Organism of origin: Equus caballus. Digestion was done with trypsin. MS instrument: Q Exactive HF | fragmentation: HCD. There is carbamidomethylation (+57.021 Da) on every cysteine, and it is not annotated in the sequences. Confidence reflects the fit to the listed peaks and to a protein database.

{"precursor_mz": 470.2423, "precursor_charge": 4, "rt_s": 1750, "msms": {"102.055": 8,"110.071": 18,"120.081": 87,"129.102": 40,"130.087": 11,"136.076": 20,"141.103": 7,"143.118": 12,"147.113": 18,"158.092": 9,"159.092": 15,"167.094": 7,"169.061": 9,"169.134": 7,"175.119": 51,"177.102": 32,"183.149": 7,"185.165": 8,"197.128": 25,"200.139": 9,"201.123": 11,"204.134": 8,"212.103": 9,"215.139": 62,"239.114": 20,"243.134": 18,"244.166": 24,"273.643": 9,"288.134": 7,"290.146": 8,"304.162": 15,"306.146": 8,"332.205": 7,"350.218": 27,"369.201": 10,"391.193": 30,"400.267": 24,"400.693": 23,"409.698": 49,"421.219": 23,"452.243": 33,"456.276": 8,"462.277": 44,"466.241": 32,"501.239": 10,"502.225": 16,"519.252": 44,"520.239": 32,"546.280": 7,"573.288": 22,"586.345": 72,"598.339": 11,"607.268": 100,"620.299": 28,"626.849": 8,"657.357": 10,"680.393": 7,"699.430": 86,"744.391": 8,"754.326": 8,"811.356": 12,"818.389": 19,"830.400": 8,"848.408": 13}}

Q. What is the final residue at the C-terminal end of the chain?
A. Arginine, i.e. R.

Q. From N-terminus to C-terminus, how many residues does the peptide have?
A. It contains 17 residues.

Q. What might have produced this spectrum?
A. THGIHASNIVDLTQTDR
Conf.: confident

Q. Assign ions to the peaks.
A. y1 175.119 | b8²⁺ 409.698 | y4 519.252 | b9²⁺ 466.241 | y3 391.193 | y5 620.299 | b8-H2O²⁺ 400.693 | b11²⁺ 573.288 | b2 239.114 | b8 818.389 | H immonium 110.071 | y4-NH3 502.225 | y7 848.408 | y4-H2O 501.239 | y1-NH3 158.092 | b5²⁺ 273.643 | y2 290.146 | y7-H2O 830.400 | b14²⁺ 744.391 | b5 546.280

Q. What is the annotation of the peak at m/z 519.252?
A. m/z 519.252, ion y4, the last 4 residues (QTDR), charge 1+.

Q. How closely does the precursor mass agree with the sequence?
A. Using the theoretical m/z of 470.2421, one obtains an error of +0.5 ppm.